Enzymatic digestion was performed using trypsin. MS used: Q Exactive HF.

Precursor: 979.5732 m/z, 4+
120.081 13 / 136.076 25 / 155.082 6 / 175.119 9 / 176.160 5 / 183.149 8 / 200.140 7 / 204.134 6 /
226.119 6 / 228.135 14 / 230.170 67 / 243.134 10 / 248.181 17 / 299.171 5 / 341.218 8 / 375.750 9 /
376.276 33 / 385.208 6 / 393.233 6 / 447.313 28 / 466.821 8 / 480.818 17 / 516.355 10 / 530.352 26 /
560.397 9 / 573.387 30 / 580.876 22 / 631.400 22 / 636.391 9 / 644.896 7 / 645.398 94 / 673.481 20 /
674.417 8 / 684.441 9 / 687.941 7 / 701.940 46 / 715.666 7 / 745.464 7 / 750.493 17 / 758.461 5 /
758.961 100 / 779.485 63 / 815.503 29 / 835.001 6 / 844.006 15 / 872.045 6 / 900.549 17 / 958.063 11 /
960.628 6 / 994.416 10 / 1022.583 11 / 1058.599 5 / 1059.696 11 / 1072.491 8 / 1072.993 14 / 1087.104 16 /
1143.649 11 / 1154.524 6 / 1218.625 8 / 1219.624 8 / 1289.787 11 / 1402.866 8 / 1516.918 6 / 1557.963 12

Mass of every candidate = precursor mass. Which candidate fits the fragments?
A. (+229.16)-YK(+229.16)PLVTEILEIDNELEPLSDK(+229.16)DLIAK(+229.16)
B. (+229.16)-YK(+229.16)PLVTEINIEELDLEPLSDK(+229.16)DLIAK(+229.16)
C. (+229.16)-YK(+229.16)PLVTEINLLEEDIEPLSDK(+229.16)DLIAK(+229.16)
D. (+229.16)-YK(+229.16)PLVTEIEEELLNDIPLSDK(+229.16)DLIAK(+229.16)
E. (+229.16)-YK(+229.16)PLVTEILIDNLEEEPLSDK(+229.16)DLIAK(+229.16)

The peptide is (+229.16)-YK(+229.16)PLVTEINLLEEDIEPLSDK(+229.16)DLIAK(+229.16) (C). Matched b and y ions by option: 23 for A, 28 for B, 31 for C, 20 for D and 21 for E.

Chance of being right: 0.99
Fragment ions: 136.076 -> imm Y, 200.140 -> internal-IN-CO, 228.135 -> internal-IN, 230.170 -> whole tag, 243.134 -> internal-EI, 341.218 -> internal-INL, 375.750 -> b2^2, 376.276 -> y1, 393.233 -> b1, 447.313 -> y2, 480.818 -> b4^2, 530.352 -> b5^2, 560.397 -> y3, 573.387 -> y6^2, 580.876 -> b6^2, 636.391 -> b7-H2O^2, 645.398 -> b7^2, 673.481 -> y4, 674.417 -> y8^2, 701.940 -> b8^2, 750.493 -> b2, 758.961 -> b9^2, 779.485 -> y10^2, 815.503 -> b10^2, 835.001 -> y11-H2O^2, 844.006 -> y11^2, 872.045 -> b11^2, 900.549 -> y12^2, 958.063 -> y13^2, 960.628 -> b4, 1022.583 -> y14^2, 1058.599 -> b14^2, 1059.696 -> b5, 1087.104 -> y15^2, 1143.649 -> y16^2, 1289.787 -> b7, 1402.866 -> b8, 1516.918 -> b9, 1557.963 -> y10